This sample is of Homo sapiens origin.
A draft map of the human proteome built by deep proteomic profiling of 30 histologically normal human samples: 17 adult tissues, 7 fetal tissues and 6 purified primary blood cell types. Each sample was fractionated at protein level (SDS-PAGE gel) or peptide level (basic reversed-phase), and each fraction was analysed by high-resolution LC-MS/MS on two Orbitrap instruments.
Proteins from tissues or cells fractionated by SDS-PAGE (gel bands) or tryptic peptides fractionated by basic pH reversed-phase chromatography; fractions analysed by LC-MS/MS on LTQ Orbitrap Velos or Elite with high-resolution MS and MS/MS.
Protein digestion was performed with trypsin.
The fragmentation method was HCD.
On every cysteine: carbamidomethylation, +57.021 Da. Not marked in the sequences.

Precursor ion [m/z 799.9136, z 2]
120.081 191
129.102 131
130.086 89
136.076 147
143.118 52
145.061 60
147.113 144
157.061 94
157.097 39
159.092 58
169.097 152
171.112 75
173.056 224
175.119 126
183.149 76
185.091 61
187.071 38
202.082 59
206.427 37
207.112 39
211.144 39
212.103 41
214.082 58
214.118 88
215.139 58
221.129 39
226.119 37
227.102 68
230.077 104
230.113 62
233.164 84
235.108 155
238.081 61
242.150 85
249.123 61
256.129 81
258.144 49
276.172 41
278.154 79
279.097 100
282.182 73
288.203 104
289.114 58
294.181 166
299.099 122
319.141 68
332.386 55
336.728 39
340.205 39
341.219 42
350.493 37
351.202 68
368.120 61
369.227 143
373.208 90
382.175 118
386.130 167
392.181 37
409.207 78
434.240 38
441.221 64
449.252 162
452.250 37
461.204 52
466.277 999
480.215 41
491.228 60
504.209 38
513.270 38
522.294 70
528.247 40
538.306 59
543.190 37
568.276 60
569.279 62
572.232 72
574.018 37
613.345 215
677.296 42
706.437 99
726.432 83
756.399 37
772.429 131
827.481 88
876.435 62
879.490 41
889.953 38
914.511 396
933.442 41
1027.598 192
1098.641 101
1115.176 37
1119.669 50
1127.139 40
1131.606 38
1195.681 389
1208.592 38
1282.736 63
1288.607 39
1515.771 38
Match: (+43.01)-EGSSPALSTLFPPPR
Match probability: 0.99
Elemental formula: C71H111N19O23; Error: +1.6 ppm; Explained intensity: 50%; Bonds covered: 13 of 14; Taxon: Homo sapiens; Neutral mass: 1597.813 Da; Residues whose order the peaks leave open: none
Fragment matches:
y1 175.119
y3 369.227
y4 466.277
y5 613.345
y6 726.432
y7 827.481
y8 914.511
y9 1027.598
y10 1098.641
y11 1195.681
y12 1282.736
b1 173.056
b2 230.077
b6 572.232
y4-NH3 449.252
b3-H2O 299.099
b4-H2O 386.130
a1 145.061
a2 202.082
a3 289.114
SP-CO internal 157.097
PA internal 169.097
SP internal 185.091
TL internal 215.139
SPA internal 256.129
PAL internal 282.182
ALST internal 373.208
imm. F 120.081